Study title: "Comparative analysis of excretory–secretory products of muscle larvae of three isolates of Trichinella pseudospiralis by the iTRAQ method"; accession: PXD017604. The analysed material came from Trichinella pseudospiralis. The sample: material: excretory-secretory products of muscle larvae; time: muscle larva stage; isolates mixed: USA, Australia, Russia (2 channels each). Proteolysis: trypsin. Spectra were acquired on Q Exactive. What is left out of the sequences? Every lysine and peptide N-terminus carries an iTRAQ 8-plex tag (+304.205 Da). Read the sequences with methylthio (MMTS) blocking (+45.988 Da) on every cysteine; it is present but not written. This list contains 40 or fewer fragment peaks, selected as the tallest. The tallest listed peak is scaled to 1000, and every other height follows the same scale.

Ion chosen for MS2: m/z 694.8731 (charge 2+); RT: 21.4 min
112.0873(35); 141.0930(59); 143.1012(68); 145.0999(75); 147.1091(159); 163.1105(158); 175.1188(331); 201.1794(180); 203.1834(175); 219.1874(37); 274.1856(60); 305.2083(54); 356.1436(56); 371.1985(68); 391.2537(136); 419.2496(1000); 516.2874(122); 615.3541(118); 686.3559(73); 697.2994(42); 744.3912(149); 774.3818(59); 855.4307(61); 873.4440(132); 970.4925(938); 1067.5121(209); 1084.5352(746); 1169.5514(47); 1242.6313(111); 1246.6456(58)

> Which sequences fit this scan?
NPEEVQNVR
Assignment confidence: 99%
Runners-up: none close

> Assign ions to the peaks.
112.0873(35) imm(R-17); 141.0930(59) ?; 143.1012(68) ?; 145.0999(75) ?; 147.1091(159) ?; 163.1105(158) ?; 175.1188(331) y1; 201.1794(180) ?; 203.1834(175) ?; 219.1874(37) ?; 274.1856(60) y2; 305.2083(54) whole tag; 356.1436(56) PEE internal; 371.1985(68) y3-17; 391.2537(136) a1; 419.2496(1000) b1; 516.2874(122) y4; 615.3541(118) y5; 686.3559(73) p-17^2; 697.2994(42) ?; 744.3912(149) y6; 774.3818(59) b4; 855.4307(61) y7-18; 873.4440(132) y7; 970.4925(938) y8; 1067.5121(209) ?; 1084.5352(746) ?; 1169.5514(47) ?; 1242.6313(111) ?; 1246.6456(58) ?

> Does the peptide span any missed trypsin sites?
No site was missed.

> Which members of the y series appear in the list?
y1, y2, y4, y5, y6, y7 and y8.